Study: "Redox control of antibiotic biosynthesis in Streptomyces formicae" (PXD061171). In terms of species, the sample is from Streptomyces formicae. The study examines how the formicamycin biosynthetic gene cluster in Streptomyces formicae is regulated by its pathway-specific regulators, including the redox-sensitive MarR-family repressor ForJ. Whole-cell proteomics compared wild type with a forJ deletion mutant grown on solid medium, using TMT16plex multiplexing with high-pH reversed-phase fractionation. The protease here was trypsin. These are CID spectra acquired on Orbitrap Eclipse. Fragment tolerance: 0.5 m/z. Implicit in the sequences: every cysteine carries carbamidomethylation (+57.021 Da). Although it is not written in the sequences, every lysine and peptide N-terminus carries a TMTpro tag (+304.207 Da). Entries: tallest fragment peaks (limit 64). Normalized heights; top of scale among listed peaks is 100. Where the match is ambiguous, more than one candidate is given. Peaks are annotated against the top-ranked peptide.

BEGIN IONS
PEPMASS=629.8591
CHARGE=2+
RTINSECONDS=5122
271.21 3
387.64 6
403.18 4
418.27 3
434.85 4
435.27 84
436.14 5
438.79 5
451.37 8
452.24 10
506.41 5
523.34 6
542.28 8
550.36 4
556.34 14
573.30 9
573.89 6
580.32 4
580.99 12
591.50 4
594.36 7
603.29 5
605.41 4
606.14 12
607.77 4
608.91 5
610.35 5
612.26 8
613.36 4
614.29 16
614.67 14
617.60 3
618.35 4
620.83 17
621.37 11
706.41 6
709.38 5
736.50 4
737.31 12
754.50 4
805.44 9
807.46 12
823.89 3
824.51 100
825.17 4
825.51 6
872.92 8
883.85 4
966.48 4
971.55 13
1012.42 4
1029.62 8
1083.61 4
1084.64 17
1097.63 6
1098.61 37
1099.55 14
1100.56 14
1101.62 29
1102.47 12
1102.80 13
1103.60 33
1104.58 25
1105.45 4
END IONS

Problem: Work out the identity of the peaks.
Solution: 435.27 -> y3, 550.36 -> y4, 736.50 -> y6, 807.46 -> y7, 452.24 -> b1, 523.34 -> b2, 610.35 -> b3, 709.38 -> b4, 824.51 -> b5, 971.55 -> b6, 1084.64 -> b7, 271.21 -> y2-NH3, 418.27 -> y3-NH3, 620.83 -> precursor-H2O^2+, 436.14 -> y3 isotope

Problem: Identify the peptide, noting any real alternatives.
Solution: FASVDFLR
Estimated confidence: 0.99

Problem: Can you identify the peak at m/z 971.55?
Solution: The annotation at m/z 971.55 is b6, which stands for the first 6 residues (FASVDF), charge 1+.

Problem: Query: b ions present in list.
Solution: b1, b2, b3, b4, b5, b6 and b7.

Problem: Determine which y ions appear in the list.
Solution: y3, y4, y6 and y7.

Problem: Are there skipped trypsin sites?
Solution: No, none.